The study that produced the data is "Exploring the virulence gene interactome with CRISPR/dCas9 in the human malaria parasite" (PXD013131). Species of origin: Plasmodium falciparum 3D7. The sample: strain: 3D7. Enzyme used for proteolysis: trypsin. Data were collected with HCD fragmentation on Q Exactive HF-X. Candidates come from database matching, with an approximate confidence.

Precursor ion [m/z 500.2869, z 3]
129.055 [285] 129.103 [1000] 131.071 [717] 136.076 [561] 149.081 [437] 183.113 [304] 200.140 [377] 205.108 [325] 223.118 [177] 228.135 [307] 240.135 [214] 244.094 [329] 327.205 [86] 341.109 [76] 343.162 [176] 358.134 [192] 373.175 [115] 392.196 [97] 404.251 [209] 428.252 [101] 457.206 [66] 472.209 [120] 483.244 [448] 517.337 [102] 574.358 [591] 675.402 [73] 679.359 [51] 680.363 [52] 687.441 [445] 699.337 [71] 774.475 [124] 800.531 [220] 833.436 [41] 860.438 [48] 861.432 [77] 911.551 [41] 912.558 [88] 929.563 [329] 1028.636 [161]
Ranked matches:
1) LNDQVEILGIKEK (near certain)
Modifications: none
Formula: C66H115N17O22
Theoretical neutral mass: 1497.8403 Da
Matched intensity: 48%
Protein's organism: Plasmodium falciparum
Precursor neutral mass: 1497.839 Da
Interpreted peaks: 404.251 is y3; 517.337 is y4; 574.358 is y5; 687.441 is y6; 800.531 is y7; 929.563 is y8; 1028.636 is y9; 228.135 is b2; 343.162 is b3; 699.337 is b6; 129.103 is y1-H2O; 911.551 is y8-H2O; 200.140 is a2; 358.134 is int(NDQ); 428.252 is int(GIKE); 457.206 is int(NDQV)